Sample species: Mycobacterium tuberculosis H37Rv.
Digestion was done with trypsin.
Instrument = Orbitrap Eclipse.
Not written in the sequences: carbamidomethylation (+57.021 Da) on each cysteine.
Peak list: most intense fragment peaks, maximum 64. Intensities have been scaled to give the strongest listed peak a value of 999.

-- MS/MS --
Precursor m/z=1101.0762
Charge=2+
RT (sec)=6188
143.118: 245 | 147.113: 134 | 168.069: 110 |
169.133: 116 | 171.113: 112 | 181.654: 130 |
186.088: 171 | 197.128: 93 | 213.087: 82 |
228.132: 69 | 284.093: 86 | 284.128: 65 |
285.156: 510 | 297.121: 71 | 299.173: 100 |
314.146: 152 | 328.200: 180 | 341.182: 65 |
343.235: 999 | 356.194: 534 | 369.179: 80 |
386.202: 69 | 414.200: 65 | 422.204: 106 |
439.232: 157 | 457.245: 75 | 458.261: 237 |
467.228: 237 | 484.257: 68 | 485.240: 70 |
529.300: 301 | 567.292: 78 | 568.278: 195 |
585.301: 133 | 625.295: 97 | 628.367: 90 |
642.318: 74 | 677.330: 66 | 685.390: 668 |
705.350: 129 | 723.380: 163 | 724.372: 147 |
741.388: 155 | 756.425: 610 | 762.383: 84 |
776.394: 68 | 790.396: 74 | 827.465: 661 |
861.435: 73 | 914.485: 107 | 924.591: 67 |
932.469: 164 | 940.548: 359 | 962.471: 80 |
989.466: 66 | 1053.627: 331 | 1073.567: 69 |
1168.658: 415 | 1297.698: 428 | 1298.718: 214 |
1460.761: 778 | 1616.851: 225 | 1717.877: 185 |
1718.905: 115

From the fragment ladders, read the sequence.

With m/z 1101.0762 and charge 2+, the precursor has a neutral mass of 2200.138 Da.

y ladder (C-terminus first), start = water + proton (19.018):
y1 147.113: +128.095 = K
y3 343.235: +196.122 = tentatively P + V, order unknown
y4 458.261: +115.026 = D
y5 529.300: +71.039 = A
y6 628.367: +99.067 = V
y7 685.390: +57.023 = G
y8 756.425: +71.035 = A
y9 827.465: +71.040 = A
y10 940.548: +113.083 = L/I
y11 1053.627: +113.079 = L/I
y12 1168.658: +115.031 = D
y13 1297.698: +129.040 = E
y14 1460.761: +163.063 = Y
y(n) 1616.851: +156.090 = tentatively R, or G + V, order unknown
From the last y ion to the intact peptide (MH+): 584.29 = a gap, left open

Series: b; read from: N-terminus; start: a proton (1.007):
b2 171.113: +170.106 = tentatively A + V, or G + L/I, order unknown
b3 285.156: +114.043 = N
b4 356.194: +71.038 = A
b5 484.257: +128.063 = Q
b6 585.301: +101.044 = T
b7 642.318: +57.017 = G
b8 741.388: +99.070 = V

What the steps support is {170.106}NAQTGVYEDLLAAGVAD{196.122}K; they leave the rest open. L is written for L/I.

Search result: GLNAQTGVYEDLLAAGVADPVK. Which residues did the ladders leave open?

- GL: calculated 170.106, observed 170.106
- PV: calculated 196.121, observed 196.122
The whole peptide comes to 2200.138 Da, against 2200.138 measured.

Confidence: 99%
What each peak is: 147.113 = y1 +K; 343.235 = y3 +PV; 458.261 = y4 +D; 529.300 = y5 +A; 628.367 = y6 +V; 685.390 = y7 +G; 756.425 = y8 +A; 827.465 = y9 +A; 940.548 = y10 +L; 1053.627 = y11 +L; 1168.658 = y12 +D; 1297.698 = y13 +E; 1460.761 = y14 +Y; 1616.851 = y16 +GV; 171.113 = b2 +GL; 285.156 = b3 +N; 356.194 = b4 +A; 484.257 = b5 +Q; 585.301 = b6 +T; 642.318 = b7 +G; 741.388 = b8 +V; 914.485 = y18-H2O^2+; 467.228 = b5-NH3; 567.292 = b6-H2O; 568.278 = b6-NH3; 625.295 = b7-NH3; 723.380 = b8-H2O; 724.372 = b8-NH3; 143.118 = a2; 328.200 = a4; 169.133 = int PV-CO; 186.088 = int NA; 197.128 = int PV; 213.087 = int DP; 228.132 = int LN; 299.173 = int LNA; 314.146 = int NAQ; 386.202 = int QTGV